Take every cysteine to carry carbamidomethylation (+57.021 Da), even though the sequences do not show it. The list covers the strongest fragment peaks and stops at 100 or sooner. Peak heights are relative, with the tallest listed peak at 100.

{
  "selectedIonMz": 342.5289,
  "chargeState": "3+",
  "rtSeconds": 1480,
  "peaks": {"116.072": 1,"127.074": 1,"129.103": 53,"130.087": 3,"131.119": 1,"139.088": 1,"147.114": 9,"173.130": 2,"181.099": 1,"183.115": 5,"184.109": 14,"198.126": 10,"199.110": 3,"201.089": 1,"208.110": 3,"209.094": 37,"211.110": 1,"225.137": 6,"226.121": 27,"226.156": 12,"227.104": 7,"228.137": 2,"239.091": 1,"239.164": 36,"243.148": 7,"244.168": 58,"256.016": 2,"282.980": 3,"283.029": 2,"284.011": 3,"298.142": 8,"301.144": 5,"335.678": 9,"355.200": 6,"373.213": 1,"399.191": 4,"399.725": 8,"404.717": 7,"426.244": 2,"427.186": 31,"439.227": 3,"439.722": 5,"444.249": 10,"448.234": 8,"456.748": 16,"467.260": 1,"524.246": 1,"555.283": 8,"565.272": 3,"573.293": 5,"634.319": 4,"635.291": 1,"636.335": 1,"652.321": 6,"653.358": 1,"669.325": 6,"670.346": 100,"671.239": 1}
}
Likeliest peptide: LNKPEAEPK 99%
Modifications: none
Monoisotopic mass: 1024.5553 Da
Precursor mass error: +9.3 ppm
Matched intensity: 70%
Backbone bonds with an ion: 8 of 8
Protein match: Serine-threonine kinase receptor-associated protein (STRAP, Q9Y3F4)
Protein positions: 129-137
Protein's organism: Homo sapiens
Precursor neutral mass: 1024.565 Da
Peak identities:
- y1-H2O, 129.103
- y1-NH3, 130.087
- y1, 147.114
- internal PE-CO, 199.110
- internal EA, 201.089
- internal PE-H2O, 209.094
- b2-NH3, 211.110
- y2-H2O, 226.156
- internal PE, 227.104
- b2, 228.137
- internal NK, 243.148
- y2, 244.168
- internal PEA, 298.142
- y6 2+, 335.678
- y3-H2O, 355.200
- y3, 373.213
- y7 2+, 399.725
- internal PEAE, 427.186
- y4, 444.249
- y8-NH3 2+, 448.234
- y8 2+, 456.748
- y5-H2O, 555.283
- y5, 573.293
- b6-NH3, 636.335
- y6, 670.346

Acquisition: Species sampled: Homo sapiens. Fragmentation technique: HCD.